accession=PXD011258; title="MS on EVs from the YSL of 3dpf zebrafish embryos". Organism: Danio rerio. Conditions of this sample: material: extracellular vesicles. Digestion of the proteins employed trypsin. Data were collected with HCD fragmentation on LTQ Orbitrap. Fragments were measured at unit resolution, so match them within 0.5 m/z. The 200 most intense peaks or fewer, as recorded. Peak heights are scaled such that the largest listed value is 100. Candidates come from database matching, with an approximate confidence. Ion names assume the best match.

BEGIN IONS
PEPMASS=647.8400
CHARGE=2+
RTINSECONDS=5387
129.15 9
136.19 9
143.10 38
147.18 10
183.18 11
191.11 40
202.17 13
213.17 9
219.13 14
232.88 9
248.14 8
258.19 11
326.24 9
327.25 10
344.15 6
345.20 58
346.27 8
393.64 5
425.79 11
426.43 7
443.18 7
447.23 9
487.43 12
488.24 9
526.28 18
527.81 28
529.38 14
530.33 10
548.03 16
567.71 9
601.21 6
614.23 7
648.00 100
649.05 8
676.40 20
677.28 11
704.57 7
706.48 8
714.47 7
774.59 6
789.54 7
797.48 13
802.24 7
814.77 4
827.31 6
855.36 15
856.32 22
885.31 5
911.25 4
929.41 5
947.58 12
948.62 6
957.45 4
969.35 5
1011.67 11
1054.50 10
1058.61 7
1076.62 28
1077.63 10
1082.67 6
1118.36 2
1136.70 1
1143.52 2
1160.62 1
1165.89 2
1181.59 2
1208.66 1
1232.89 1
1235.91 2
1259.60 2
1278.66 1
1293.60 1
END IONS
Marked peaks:
m/z 129.15: y1-18
m/z 147.18: y1
m/z 191.11: a2
m/z 219.13: b2
m/z 248.14: y2
m/z 327.25: y3-18
m/z 345.20: y3
m/z 529.38: y5
m/z 601.21: b6-18
m/z 676.40: y6
m/z 677.28: y6 13C
m/z 789.54: y7
m/z 947.58: y9
m/z 948.62: y9 13C
m/z 1058.61: y10-18
m/z 1076.62: y10
m/z 1077.63: y10 13C
Likeliest peptide: SMEGTLFAIPTK
Assignment confidence: 99%
Elemental formula: C58H95N13O18S; Calculated monoisotopic mass: 1293.6639 Da; Share of listed intensity explained: 33%; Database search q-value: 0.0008; Neutral mass: 1293.665 Da